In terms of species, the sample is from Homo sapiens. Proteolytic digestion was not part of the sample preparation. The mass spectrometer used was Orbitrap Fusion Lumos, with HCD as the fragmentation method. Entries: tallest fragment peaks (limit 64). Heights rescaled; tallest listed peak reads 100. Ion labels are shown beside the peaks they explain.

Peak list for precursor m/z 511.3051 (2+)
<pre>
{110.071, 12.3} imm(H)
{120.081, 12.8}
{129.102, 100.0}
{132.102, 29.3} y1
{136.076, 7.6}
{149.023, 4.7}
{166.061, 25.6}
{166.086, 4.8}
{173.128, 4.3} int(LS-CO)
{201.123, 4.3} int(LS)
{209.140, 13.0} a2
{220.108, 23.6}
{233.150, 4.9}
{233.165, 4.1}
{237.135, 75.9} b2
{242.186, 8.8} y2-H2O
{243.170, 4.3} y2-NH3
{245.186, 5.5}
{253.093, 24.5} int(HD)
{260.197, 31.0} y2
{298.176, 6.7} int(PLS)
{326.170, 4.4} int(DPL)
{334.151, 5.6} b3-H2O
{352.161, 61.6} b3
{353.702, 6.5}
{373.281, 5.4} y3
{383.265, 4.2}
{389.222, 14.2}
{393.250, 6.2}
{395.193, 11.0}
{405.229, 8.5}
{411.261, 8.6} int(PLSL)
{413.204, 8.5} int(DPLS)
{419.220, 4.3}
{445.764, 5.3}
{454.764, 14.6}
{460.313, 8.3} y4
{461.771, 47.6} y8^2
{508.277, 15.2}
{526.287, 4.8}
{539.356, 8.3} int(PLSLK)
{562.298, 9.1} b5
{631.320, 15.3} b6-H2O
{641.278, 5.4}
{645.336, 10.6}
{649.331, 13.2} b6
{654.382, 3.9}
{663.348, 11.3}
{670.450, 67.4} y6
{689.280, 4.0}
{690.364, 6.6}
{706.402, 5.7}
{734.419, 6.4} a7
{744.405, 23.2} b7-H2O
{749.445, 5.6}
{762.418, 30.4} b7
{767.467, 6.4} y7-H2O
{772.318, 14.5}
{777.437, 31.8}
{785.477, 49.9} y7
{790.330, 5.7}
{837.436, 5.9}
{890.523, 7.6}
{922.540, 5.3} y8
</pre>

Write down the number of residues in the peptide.
It has 9 residues.

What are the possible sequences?
- VHDPLSLKL	very high, 99%

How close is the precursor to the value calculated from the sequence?
-1.1 ppm, based on a calculated m/z of 511.3057.

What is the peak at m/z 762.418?
m/z 762.418: b7, the first 7 residues (VHDPLSL), charge 1+.

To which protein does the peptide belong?
2-amino-3-carboxymuconate-6-semialdehyde decarboxylase (ACMSD, Q8TDX5), residues 268 to 276.